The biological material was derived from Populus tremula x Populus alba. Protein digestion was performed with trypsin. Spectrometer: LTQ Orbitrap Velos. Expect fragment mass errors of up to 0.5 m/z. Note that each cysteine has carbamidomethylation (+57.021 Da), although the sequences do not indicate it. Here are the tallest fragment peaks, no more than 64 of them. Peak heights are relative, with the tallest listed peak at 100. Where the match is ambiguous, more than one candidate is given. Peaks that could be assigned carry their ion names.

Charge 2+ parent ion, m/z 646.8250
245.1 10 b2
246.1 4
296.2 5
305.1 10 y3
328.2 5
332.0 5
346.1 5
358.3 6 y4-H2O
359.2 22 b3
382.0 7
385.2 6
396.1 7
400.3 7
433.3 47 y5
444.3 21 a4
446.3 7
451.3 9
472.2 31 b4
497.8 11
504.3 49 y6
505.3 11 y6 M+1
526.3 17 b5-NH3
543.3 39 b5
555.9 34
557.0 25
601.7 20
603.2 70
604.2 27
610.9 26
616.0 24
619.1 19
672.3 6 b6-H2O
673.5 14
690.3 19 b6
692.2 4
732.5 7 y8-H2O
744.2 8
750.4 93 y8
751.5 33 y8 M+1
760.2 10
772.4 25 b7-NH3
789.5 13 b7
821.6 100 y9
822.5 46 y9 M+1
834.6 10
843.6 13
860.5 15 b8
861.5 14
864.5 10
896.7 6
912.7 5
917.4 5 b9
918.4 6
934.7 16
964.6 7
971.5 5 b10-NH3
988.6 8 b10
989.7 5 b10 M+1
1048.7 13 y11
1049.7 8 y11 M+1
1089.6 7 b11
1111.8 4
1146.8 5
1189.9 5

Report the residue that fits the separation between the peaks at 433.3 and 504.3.
The distance between the peaks is 71.0, which fits the residue mass of alanine (A), 71.0.

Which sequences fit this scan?
DENLAFVAGATGK
Confidence in the match: secure, 99%